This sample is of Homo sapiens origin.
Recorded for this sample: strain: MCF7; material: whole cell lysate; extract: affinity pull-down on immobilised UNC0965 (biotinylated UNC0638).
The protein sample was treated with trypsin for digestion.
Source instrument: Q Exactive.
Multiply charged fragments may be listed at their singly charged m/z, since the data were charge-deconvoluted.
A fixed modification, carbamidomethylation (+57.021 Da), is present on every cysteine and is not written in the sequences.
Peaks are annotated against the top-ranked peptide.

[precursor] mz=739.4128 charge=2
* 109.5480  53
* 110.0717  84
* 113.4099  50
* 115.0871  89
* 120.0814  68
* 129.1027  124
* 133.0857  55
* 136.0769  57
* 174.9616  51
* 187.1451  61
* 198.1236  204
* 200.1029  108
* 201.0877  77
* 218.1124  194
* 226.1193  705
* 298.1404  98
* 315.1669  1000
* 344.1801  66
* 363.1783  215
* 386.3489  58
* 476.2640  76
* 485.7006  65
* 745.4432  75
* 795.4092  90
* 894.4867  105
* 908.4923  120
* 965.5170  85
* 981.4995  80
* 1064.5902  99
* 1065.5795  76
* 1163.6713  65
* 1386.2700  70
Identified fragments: 315.1669 y3 | 226.1193 int(PQ) | 363.1783 int(PHQ) | 198.1236 int(PQ-CO) | 218.1124 y2 | 129.1027 a1 | 908.4923 b7 | 200.1029 y2-H2O | 1064.5902 b9 | 298.1404 y3-NH3 | 965.5170 b8 | 110.0717 immonium H | 201.0877 y2-NH3 | 476.2640 int(LPHQ) | 745.4432 b6 | 1163.6713 b10 | 136.0769 immonium Y
Matches:
1. (carb)-LLPHQLYGVVPQA (moderate)
Observed mass: 1476.811 Da